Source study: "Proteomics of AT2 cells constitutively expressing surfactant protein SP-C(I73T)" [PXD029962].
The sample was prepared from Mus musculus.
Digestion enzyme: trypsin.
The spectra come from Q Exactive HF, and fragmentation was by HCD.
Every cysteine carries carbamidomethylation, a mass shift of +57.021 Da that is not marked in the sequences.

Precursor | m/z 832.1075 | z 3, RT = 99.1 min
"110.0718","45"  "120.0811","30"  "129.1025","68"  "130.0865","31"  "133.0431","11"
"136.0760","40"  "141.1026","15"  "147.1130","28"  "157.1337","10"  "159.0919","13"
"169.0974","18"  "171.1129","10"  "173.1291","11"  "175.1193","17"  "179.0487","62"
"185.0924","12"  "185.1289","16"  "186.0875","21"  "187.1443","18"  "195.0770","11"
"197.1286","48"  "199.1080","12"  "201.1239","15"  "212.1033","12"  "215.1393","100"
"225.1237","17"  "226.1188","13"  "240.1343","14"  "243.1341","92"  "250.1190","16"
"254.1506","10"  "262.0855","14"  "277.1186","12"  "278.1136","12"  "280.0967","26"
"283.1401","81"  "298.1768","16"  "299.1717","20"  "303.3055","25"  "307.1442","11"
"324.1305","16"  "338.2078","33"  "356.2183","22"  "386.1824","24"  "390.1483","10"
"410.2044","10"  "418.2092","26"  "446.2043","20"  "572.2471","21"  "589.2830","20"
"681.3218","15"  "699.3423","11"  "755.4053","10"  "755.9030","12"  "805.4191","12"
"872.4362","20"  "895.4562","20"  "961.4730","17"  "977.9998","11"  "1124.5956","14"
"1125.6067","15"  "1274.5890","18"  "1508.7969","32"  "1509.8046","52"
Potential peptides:
1) ELLANPANYPSTVTKTLSCTSVK (90%)
PTMs: only the fixed ones
Calculated monoisotopic mass: 2493.2785 Da
Matched intensity: 48%
Bond coverage: 7 of 22
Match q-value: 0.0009
Measured neutral mass: 2493.301 Da
Assignments:
"110.0718","45"[?]  "120.0811","30"[?]  "129.1025","68"[y1-H2O]  "130.0865","31"[y1-NH3]  "133.0431","11"[imm. C(cam)]
"136.0760","40"[imm. Y]  "141.1026","15"[?]  "147.1130","28"[y1]  "157.1337","10"[?]  "159.0919","13"[?]
"169.0974","18"[?]  "171.1129","10"[?]  "173.1291","11"[?]  "175.1193","17"[?]  "179.0487","62"[?]
"185.0924","12"[?]  "185.1289","16"[?]  "186.0875","21"[?]  "187.1443","18"[?]  "195.0770","11"[?]
"197.1286","48"[?]  "199.1080","12"[?]  "201.1239","15"[?]  "212.1033","12"[?]  "215.1393","100"[a2]
"225.1237","17"[b2-H2O]  "226.1188","13"[?]  "240.1343","14"[?]  "243.1341","92"[b2]  "250.1190","16"[?]
"254.1506","10"[?]  "262.0855","14"[?]  "277.1186","12"[?]  "278.1136","12"[?]  "280.0967","26"[?]
"283.1401","81"[int(ANP)]  "298.1768","16"[?]  "299.1717","20"[int(LAN)]  "303.3055","25"[?]  "307.1442","11"[?]
"324.1305","16"[?]  "338.2078","33"[b3-H2O]  "356.2183","22"[b3]  "386.1824","24"[?]  "390.1483","10"[?]
"410.2044","10"[?]  "418.2092","26"[?]  "446.2043","20"[int(PANY)]  "572.2471","21"[?]  "589.2830","20"[?]
"681.3218","15"[y6]  "699.3423","11"[?]  "755.4053","10"[?]  "755.9030","12"[?]  "805.4191","12"[b8-H2O]
"872.4362","20"[?]  "895.4562","20"[y8]  "961.4730","17"[?]  "977.9998","11"[?]  "1124.5956","14"[y10]
"1125.6067","15"[y10+i]  "1274.5890","18"[?]  "1508.7969","32"[y14]  "1509.8046","52"[y14+i]